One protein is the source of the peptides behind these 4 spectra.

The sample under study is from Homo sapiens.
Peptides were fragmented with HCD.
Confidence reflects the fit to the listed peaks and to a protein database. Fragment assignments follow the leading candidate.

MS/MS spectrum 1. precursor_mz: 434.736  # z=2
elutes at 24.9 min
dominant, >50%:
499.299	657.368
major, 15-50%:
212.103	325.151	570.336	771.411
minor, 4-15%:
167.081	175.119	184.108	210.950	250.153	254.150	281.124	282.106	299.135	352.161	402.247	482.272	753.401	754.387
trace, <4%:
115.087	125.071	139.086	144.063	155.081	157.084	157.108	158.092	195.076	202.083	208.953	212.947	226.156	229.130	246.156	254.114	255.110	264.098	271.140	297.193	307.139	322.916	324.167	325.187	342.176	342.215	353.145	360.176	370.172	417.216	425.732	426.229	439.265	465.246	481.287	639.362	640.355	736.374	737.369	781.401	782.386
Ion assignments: 155.081: internal PG, 157.108: y(1)-18, 158.092: y(1)-17, 175.119: y(1), 184.108: a(2), 195.076: b(2)-17, 202.083: internal NS, 212.103: b(2), 229.130: y(2)-17, 246.156: y(2), 250.153: y(5)(2+), 254.150: internal PGV, 271.140: a(3), 281.124: b(3)-18, 282.106: b(3)-17, 299.135: b(3), 325.187: internal APGV, 342.176: a(4), 352.161: b(4)-18, 353.145: b(4)-17, 370.172: b(4), 402.247: y(4), 425.732: precursor-18(2+), 426.229: precursor-18(2+) M+1, 482.272: y(5)-17, 499.299: y(5), 570.336: y(6), 639.362: y(7)-18, 657.368: y(7), 753.401: y(8)-18, 754.387: y(8)-17, 771.411: y(8)
Proposed peptide: PNSAPGVAR - 99%

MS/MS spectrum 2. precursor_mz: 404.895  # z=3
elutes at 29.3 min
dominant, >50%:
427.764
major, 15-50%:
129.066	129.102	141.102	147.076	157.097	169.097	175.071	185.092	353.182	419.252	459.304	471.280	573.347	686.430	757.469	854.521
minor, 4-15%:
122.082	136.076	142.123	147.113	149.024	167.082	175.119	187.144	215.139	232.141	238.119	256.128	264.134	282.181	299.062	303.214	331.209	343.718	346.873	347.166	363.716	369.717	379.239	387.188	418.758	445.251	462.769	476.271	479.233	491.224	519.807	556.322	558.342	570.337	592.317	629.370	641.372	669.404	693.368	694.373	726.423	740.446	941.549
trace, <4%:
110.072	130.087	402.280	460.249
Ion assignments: 129.102: y(1)-18, 130.087: y(1)-17, 141.102: internal PA-28, 147.076: a(2), 147.113: y(1), 157.097: internal GV, 167.082: internal SP-18, 169.097: internal PA, 175.071: b(2), 185.092: internal SP, 238.119: internal SPA-18, 256.128: internal SPA, 282.181: internal PAL, 303.214: y(2), 343.718: y(6)(2+), 346.873: y(10)(3+), 353.182: internal PSPA, 379.239: y(7)(2+), 402.280: y(3), 419.252: y(8)-17(2+), 427.764: y(8)(2+), 459.304: y(4), 462.769: y(9)-17(2+), 471.280: y(9)(2+), 519.807: y(10)(2+), 556.322: y(5)-17, 573.347: y(5), 669.404: y(6)-17, 686.430: y(6), 740.446: y(7)-17, 757.469: y(7), 854.521: y(8), 941.549: y(9)
Proposed peptide: SSPSPALNGVRK - 99%

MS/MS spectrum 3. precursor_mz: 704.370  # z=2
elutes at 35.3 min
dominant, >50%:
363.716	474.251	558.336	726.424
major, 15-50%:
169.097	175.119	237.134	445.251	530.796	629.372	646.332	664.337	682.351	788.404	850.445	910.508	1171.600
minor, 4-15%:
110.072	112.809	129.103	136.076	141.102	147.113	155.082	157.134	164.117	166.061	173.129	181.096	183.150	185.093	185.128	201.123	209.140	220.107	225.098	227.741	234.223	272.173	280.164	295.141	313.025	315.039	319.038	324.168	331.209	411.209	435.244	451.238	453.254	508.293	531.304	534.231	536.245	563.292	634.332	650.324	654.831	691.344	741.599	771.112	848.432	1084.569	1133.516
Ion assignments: 110.072: imm(H), 141.102: internal PA-28, 157.134: internal AL-28, 169.097: internal PA, 175.119: y(1), 185.093: internal SP, 185.128: internal AL, 209.140: a(2), 225.098: internal HS, 237.134: b(2), 324.168: b(3), 331.209: y(3), 363.716: y(7)(2+), 445.251: y(4), 558.336: y(5), 629.372: y(6), 654.831: y(13)(2+), 726.424: y(7), 910.508: y(9), 1084.569: y(11), 1171.600: y(12)
Proposed peptide: VHSSSPSPALNGVR - 99%

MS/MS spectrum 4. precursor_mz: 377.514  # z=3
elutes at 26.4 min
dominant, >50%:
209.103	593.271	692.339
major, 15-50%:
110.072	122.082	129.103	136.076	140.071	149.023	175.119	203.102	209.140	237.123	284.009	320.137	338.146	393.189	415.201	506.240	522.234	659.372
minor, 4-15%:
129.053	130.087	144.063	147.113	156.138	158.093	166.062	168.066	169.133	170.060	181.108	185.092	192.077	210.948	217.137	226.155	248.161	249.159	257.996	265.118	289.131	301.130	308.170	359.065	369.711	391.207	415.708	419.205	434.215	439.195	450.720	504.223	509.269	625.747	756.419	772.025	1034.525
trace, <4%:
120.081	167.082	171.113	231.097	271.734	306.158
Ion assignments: 110.072: imm(H), 158.093: y(1)-17, 171.113: internal VA, 175.119: y(1), 181.108: internal AH-28, 203.102: a(2), 209.103: internal AH, 231.097: b(2), 289.131: y(2)-17, 306.158: y(2), 308.170: internal AHV, 320.137: internal EAH-18, 338.146: internal EAH, 393.189: y(3), 415.201: y(7)(2+), 439.195: b(4), 450.720: y(8)(2+), 504.223: y(4)-18, 506.240: y(9)-18(2+), 522.234: y(4), 593.271: y(5), 692.339: y(6)
Proposed peptide: TEAHVAESMR - 99%

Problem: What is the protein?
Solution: Suppressor of cytokine signaling 6 (SOCS6, O14544).

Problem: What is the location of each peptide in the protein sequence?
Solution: VHSSSPSPALNGVR (159-172), SSPSPALNGVRK (162-173), TEAHVAESMR (332-341), PNSAPGVAR (348-356).

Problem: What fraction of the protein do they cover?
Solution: A total of 34 of 535 residues (6%).